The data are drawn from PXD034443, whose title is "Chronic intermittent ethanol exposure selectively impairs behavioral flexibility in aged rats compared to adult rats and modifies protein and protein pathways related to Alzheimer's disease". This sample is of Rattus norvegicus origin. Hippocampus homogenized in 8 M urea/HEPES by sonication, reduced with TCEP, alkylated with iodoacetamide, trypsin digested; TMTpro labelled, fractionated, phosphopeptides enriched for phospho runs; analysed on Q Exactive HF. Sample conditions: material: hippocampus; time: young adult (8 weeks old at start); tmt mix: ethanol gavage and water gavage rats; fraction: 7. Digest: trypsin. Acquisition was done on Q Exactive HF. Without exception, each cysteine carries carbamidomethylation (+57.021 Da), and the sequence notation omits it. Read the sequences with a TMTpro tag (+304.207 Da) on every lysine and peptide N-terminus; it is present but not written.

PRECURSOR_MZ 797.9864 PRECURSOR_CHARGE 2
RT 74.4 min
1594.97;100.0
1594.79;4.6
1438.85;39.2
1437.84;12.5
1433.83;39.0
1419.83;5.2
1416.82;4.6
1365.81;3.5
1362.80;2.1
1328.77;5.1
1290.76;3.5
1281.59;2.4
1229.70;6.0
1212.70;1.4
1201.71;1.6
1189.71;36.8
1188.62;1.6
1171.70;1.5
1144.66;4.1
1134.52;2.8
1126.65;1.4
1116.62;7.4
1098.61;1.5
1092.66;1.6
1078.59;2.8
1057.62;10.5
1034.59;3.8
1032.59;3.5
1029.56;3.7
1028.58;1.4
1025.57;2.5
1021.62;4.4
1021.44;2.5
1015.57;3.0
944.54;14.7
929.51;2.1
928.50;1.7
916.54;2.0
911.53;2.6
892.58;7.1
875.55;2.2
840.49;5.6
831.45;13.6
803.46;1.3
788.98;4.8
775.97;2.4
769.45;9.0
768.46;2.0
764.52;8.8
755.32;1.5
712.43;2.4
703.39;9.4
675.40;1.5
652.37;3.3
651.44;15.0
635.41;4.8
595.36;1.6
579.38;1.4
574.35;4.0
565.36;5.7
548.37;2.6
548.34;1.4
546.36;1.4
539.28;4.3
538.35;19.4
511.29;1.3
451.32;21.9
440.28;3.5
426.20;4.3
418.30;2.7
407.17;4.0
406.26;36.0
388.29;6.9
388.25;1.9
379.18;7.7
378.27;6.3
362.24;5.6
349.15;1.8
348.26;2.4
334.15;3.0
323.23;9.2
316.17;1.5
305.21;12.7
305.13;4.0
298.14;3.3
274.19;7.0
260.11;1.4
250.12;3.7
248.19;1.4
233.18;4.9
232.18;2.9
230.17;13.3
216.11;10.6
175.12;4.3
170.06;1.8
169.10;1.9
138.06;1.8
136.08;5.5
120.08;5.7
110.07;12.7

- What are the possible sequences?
  TPAEQLLSK (near certain)

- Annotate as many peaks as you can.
  1594.97 p
1189.71 y(8)
406.26 b(1)
451.32 y(1)
538.35 y(2)
651.44 y(3)
944.54 b(6)
831.45 b(5)
305.21 cleaved tag
1057.62 b(7)
703.39 b(4)
764.52 y(4)
892.58 y(5)
378.27 a(1)
788.98 p-H2O^2
1021.62 y(6)
539.28 PAEQL internal
426.20 PAEQ internal
1144.66 b(8)
574.35 b(3)
298.14 PAE internal
652.37 PAEQLL internal
875.55 y(5)-NH3
916.54 a(6)
1092.66 y(7)
595.36 y(8)^2
1171.70 y(8)-H2O
675.40 a(4)
1126.65 b(8)-H2O
546.36 a(3)
803.46 a(5)

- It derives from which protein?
  Pre-mRNA processing factor 40 homolog A (Prpf40a, A0A8I5ZVY5), residues 253 to 261.

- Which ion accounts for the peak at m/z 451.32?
  The m/z 451.32 peak is y(1), meaning the last residue (K), charge 1+.